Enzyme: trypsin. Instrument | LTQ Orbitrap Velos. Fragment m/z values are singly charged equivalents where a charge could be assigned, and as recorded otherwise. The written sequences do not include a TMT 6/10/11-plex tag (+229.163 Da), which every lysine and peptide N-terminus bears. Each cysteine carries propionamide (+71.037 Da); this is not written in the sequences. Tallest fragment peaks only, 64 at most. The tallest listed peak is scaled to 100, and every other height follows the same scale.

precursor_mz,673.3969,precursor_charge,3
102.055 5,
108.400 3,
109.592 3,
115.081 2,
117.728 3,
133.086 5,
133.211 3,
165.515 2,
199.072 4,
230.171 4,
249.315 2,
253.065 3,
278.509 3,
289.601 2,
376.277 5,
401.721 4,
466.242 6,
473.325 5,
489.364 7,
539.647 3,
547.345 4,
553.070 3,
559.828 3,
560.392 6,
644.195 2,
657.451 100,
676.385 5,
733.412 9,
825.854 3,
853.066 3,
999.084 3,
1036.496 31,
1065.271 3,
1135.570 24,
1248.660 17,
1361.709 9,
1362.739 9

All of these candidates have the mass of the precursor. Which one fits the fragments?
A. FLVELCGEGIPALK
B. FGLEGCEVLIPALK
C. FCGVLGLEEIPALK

Option B, FGLEGCEVLIPALK. b and y ions matched: 6 for A, 11 for B and 6 for C.

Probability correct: 99%
Marked peaks: [(657.451, "y4"), (1036.496, "b7"), (1135.570, "b8"), (1248.660, "b9"), (1361.709, "b10"), (733.412, "b5"), (489.364, "y2"), (560.392, "y3"), (376.277, "y1"), (676.385, "b4"), (102.055, "immonium E"), (230.171, "tag ion"), (547.345, "b3")]